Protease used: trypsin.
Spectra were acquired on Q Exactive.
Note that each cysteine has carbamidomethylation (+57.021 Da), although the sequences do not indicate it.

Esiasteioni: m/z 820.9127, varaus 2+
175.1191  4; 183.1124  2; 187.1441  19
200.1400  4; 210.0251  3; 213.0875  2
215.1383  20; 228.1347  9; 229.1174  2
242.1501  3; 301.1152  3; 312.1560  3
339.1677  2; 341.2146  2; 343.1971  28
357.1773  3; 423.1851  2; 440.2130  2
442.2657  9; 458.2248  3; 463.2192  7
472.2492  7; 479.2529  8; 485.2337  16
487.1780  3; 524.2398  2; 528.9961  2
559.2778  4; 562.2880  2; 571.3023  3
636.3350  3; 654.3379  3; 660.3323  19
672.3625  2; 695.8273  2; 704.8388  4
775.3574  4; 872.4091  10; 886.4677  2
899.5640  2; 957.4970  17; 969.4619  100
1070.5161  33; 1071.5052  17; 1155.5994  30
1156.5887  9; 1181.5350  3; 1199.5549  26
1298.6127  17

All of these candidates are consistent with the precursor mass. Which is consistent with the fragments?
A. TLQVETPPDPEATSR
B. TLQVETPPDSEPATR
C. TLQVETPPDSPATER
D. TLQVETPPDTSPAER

Option D. Matches among the b and y ions: 14 for A, 14 for B, 14 for C and 16 for D.

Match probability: 0.99
What each peak is: 175.1191 y1; 472.2492 y4; 559.2778 y5; 660.3323 y6; 775.3574 y7; 872.4091 y8; 969.4619 y9; 485.2337 y9++; 1070.5161 y10; 1199.5549 y11; 1298.6127 y12; 215.1383 b2; 343.1971 b3; 442.2657 b4; 571.3023 b5; 672.3625 b6; 1181.5350 y11-H2O; 704.8388 y13-H2O++; 654.3379 b6-H2O; 187.1441 a2; 200.1400 int. QV-CO; 213.0875 int. PD; 228.1347 int. QV; 229.1174 int. VE; 242.1501 int. LQ; 339.1677 int. QVE-H2O; 357.1773 int. QVE; 458.2248 int. QVET